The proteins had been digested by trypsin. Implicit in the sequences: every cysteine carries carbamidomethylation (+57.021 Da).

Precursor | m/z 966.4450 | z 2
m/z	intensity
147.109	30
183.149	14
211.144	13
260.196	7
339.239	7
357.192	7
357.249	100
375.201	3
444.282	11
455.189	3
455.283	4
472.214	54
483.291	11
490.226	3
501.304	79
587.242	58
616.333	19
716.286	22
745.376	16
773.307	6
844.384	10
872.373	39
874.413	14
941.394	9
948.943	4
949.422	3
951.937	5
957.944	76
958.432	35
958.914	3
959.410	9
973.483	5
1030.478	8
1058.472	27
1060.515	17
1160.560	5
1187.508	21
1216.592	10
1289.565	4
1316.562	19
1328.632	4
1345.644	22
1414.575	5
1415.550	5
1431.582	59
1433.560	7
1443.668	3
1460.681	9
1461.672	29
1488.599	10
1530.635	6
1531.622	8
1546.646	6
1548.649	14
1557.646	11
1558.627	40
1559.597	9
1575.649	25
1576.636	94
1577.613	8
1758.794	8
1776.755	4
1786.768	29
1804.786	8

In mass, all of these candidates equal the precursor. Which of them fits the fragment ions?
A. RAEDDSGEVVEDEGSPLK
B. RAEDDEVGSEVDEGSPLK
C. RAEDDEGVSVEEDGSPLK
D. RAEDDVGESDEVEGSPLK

C fits best.

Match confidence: 99%
Assigned peaks: 260.20 y2 +LK, 357.25 y3 +P, 444.28 y4 +S, 501.30 y5 +G, 616.33 y6 +D, 745.38 y7 +E, 874.41 y8 +E, 973.48 y9 +V, 1060.52 y10 +S, 1216.59 y12 +GV, 1345.64 y13 +E, 1460.68 y14 +D, 357.19 b3 +RAE, 472.21 b4 +D, 587.24 b5 +D, 716.29 b6 +E, 773.31 b7 +G, 872.37 b8 +V, 959.41 b9 +S, 1058.47 b10 +V, 1187.51 b11 +E, 1316.56 b12 +E, 1431.58 b13 +D, 1488.60 b14 +G, 1575.65 b15 +S, 339.24 y3-H2O, 483.29 y5-H2O, 1328.63 y13-NH3, 455.19 b4-NH3, 941.39 b9-H2O, 1414.58 b13-NH3, 1557.65 b15-H2O, 1558.63 b15-NH3, 844.38 a8, 1030.48 a10, 957.94 prec-NH3++, 183.15 internal PL-CO, 211.14 internal PL